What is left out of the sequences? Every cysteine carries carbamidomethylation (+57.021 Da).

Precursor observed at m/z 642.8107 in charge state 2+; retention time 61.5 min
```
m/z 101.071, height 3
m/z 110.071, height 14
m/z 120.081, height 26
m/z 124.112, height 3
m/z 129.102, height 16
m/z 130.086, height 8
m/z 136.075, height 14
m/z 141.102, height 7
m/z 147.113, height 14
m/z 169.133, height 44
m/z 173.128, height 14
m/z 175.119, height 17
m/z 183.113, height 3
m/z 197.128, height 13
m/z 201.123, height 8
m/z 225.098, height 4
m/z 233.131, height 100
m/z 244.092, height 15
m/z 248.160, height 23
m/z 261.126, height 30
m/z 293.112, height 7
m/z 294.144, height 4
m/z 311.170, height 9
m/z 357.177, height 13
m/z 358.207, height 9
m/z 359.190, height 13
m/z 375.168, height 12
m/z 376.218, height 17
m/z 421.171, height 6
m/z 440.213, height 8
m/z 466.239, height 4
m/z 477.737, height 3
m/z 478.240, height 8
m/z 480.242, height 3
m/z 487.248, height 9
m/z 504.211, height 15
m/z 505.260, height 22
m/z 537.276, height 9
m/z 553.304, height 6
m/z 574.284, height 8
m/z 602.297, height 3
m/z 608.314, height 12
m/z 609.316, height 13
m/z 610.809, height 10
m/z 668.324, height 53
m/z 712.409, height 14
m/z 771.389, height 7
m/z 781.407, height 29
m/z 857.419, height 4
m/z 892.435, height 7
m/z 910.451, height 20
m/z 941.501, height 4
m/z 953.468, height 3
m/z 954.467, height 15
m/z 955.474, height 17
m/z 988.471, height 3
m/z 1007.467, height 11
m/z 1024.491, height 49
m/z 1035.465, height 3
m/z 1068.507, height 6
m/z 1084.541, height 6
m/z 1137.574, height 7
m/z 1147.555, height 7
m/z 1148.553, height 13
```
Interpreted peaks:
  147.113 y1
  248.160 y2
  376.218 y3
  505.260 y4
  668.324 y5
  781.407 y6
  910.451 y7
  1024.491 y8
  1137.574 y9
  261.126 b2
  375.168 b3
  504.211 b4
  129.102 y1-H2O
  130.086 y1-NH3
  358.207 y3-H2O
  359.190 y3-NH3
  487.248 y4-H2O
  892.435 y7-H2O
  1007.467 y8-NH3
  197.128 b2-CH4SO
  311.170 b3-CH4SO
  440.213 b4-CH4SO
  233.131 a2
  610.809 p-CH4SO^2
  244.092 internal NE
  293.112 internal YE
  357.177 internal LNE
  421.171 internal YEQ
  101.071 Q immonium
  136.075 Y immonium
Assignment: M[+15.9949]LNEIYEQTK
Reliability: 0.99
Could also be: none in contention
Mods: oxidation on M1
Monoisotopic mass: 1283.6068 Da
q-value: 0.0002
Precursor neutral mass: 1283.607 Da

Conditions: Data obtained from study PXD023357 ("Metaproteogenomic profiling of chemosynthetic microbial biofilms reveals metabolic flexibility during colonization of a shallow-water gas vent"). Recorded for this sample: organism: microbial mat metagenome (Epsilon- and Gammaproteobacteria); material: filamentous microbial biofilm; setting: shallow-water marine gas vent, about 3 m depth; extract: total protein, Laemmli buffer and urea, in-gel trypsin digest; method: label-free nanoLC-MS/MS, C18, Q Exactive HF, data-dependent acquisition. The peptides come from proteins digested with trypsin.